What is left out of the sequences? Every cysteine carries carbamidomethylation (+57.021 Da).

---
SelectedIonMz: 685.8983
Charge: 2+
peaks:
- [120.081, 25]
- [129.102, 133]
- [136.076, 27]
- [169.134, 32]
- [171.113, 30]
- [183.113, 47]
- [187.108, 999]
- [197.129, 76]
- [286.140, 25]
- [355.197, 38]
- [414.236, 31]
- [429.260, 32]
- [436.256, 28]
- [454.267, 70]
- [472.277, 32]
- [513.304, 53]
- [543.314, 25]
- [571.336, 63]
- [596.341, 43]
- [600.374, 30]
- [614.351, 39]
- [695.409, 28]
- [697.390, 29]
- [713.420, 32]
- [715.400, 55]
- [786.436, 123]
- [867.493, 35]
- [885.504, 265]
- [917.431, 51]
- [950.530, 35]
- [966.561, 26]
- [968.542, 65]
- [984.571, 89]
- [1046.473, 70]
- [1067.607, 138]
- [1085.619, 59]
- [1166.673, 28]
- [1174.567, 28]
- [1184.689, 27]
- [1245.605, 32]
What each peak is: 187.11 y2 +PA, 171.11 b2 +LG, 472.28 b5 +TTV, 600.37 b6 +K, 715.40 b7 +D, 786.44 b8 +A, 885.50 b9 +V, 984.57 b10 +V, 1085.62 b11 +T, 543.31 b11^2, 1184.69 b12 +V, 355.20 b4-H2O, 454.27 b5-H2O, 697.39 b7-H2O, 867.49 b9-H2O, 966.56 b10-H2O, 1067.61 b11-H2O, 1166.67 b12-H2O, 169.13 internal VP-CO, 197.13 internal VP, 286.14 internal DAV, 414.24 internal VKDA
Best hit: LGTTVKDAVVTVPA
Certainty: 99%
Molecular formula: C61H107N15O20
Calculated monoisotopic mass: 1369.7817 Da
Matched intensity: 73%
Organism: Caenorhabditis elegans
Observed mass: 1369.782 Da
Termini: one end was not made by the enzyme

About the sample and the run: Material from Caenorhabditis elegans was analysed. Sample conditions: strain: syp-4::ha(ie29); gfp::cosa-1(meIs8); genotype: HA-tagged SYP-4, GFP-tagged COSA-1; material: meiotic nuclei from germline; time: young adult (48 hours after L1); medium: peptone-enriched nematode growth medium with E. coli OP50; treatment: bait: anti-HA antibody (SYP-4::HA); extract: anti-HA immunoprecipitation, in-gel digestion. Protease: chymotrypsin.